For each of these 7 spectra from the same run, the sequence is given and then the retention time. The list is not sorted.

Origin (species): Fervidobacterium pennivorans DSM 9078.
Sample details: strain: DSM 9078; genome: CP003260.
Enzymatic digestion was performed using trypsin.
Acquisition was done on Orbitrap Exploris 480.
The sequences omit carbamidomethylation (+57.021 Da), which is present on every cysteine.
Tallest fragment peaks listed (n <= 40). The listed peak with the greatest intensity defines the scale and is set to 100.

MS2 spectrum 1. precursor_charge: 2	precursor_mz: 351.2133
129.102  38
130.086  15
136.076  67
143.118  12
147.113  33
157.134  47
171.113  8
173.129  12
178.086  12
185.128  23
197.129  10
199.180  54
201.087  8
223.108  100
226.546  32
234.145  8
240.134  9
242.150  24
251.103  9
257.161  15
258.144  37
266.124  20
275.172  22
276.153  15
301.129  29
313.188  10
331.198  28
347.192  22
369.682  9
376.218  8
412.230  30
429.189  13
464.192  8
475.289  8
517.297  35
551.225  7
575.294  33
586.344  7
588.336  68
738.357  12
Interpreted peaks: 147.113 y1, 276.153 y2, 347.192 y3, 517.297 y5, 588.336 y6, 185.128 b2, 242.150 b3, 129.102 y1-H2O, 130.086 y1-NH3, 258.144 y2-H2O, 157.134 a2, 313.188 int AGLA
Possible peptides: {"IAGLAEK": "near certain, 99%"}
Eluted at 23.2 min

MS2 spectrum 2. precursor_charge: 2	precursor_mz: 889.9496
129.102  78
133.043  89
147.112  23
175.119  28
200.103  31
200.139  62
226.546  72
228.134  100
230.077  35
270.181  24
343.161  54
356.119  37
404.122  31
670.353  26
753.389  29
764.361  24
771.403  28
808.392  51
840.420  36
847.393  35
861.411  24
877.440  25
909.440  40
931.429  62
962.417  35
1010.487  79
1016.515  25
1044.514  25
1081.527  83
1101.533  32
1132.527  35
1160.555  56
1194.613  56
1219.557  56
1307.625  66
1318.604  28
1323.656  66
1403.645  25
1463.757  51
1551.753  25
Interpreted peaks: 175.119 y1, 808.392 y7, 909.440 y8, 1010.487 y9, 1081.527 y10, 1194.613 y11, 1323.656 y12, 1551.753 y14, 228.134 b2, 343.161 b3, 200.139 a2
Possible peptides: {"NLDIELATTGGQDIYR": "near certain, 99%"}
Eluted at 75.2 min

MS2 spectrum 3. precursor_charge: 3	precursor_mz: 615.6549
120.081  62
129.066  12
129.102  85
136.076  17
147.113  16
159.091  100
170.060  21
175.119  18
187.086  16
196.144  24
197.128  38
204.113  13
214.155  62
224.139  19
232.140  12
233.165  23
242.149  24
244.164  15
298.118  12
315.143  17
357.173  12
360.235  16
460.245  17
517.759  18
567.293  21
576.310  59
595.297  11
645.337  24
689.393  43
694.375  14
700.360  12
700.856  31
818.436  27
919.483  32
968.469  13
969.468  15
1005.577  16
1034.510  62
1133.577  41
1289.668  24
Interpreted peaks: 175.119 y1, 232.140 y2, 360.235 y3, 576.310 y5, 689.393 y6, 818.436 y7, 919.483 y8, 460.245 y8^2, 1034.510 y9, 517.759 y9^2, 1133.577 y10, 567.293 y10^2, 1289.668 y12, 645.337 y12^2, 242.149 b2, 700.360 y13-H2O^2, 700.856 y13-NH3^2, 224.139 b2-H2O, 595.297 b5-H2O, 214.155 a2, 315.143 int WQ, 159.091 Imm-W
Possible peptides: {"QLWQGVVDTELSEKGR": "near certain, 99%"}
Eluted at 64.3 min

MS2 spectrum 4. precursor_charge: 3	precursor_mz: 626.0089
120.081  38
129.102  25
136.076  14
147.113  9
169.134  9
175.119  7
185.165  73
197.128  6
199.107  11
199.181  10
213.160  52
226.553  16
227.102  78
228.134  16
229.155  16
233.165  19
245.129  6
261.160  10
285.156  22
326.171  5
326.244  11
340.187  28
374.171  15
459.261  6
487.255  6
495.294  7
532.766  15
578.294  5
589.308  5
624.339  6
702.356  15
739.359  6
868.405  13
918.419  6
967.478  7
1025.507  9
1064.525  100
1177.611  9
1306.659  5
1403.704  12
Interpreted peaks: 147.113 y1, 495.294 y4, 624.339 y5, 739.359 y6, 868.405 y7, 967.478 y8, 1064.525 y9, 532.766 y9^2, 1177.611 y10, 589.308 y10^2, 1306.659 y11, 1403.704 y12, 702.356 y12^2, 213.160 b2, 326.244 b3, 129.102 y1-H2O, 185.165 a2, 169.134 int PV-CO, 197.128 int PV, 199.107 int PE-CO, 227.102 int PE, 233.165 int IF-CO, 245.129 int FP, 261.160 int IF, 326.171 int PVE, 340.187 int PEI, 374.171 int FPE, 487.255 int IFPE, 120.081 Imm-F, 136.076 Imm-Y
Possible peptides: {"LVIFPEIPVEDEYGKK": "near certain, 99%"}
Eluted at 80.9 min

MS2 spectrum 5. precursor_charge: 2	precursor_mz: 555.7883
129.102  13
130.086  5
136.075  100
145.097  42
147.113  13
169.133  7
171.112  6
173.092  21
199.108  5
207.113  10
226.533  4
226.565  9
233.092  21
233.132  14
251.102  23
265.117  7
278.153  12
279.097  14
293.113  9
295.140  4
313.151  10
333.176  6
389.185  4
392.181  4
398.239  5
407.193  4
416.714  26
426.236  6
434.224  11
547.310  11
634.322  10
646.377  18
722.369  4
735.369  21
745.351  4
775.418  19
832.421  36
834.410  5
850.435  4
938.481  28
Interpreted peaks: 147.113 y1, 333.176 y3, 434.224 y4, 547.310 y5, 646.377 y6, 775.418 y7, 938.481 y8, 173.092 b2, 129.102 y1-H2O, 130.086 y1-NH3, 145.097 a2, 265.117 int YE-CO, 293.113 int YE, 392.181 int YEV, 136.075 Imm-Y
Possible peptides: {"TAYEVLTGEK": "near certain, 99%"}
Probable second peptide in the scan: YDPTNIEMK, charge 2, m/z 555.76; its peaks: 278.153 y2, 279.097 b2, 407.193 y3, 634.322 y5, 735.369 y6, 832.421 y7
Eluted at 42.5 min

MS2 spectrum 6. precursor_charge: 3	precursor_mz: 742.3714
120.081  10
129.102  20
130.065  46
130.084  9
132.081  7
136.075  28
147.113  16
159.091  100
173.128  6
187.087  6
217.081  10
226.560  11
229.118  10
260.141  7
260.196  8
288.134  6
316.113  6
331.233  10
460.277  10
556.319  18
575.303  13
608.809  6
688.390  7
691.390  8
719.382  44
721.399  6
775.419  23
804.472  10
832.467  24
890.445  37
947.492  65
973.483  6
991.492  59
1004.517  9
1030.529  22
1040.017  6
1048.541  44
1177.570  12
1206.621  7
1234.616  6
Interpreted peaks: 147.113 y1, 260.196 y2, 331.233 y3, 460.277 y4, 575.303 y5, 688.390 y6, 775.419 y7, 890.445 y8, 991.492 y9, 1177.570 y10, 556.319 b5, 719.382 b6, 832.467 b7, 947.492 b8, 1048.541 b9, 1234.616 b10, 129.102 y1-H2O, 130.084 y1-NH3, 973.483 y9-H2O, 1030.529 b9-H2O, 608.809 b10-H2O^2, 691.390 a6, 804.472 a7, 1206.621 a10, 217.081 int DT, 229.118 int LD, 260.141 int TW-CO, 288.134 int TW, 316.113 int DEA, 136.075 Imm-Y, 159.091 Imm-W
Possible peptides: {"RLQTGYLDTWTDSLDEALK": "near certain, 99%"}
Eluted at 88.6 min

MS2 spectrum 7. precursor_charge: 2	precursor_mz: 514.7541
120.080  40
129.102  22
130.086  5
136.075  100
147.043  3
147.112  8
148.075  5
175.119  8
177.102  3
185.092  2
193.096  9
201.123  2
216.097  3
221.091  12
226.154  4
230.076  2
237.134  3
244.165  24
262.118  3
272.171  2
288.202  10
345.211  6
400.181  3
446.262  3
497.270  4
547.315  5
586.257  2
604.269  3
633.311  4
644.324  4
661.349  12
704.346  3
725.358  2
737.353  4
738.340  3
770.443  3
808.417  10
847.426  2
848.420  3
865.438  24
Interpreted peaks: 147.112 y1, 244.165 y2, 345.211 y3, 446.262 y4, 661.349 y6, 808.417 y7, 865.438 y8, 221.091 b2, 129.102 y1-H2O, 130.086 y1-NH3, 226.154 y2-H2O, 644.324 y6-NH3, 847.426 y8-H2O, 193.096 a2, 216.097 int NT, 262.118 int FN, 120.080 Imm-F, 136.075 Imm-Y
Possible peptides: {"YGFNTTTPK": "near certain, 99%"}
Eluted at 31.5 min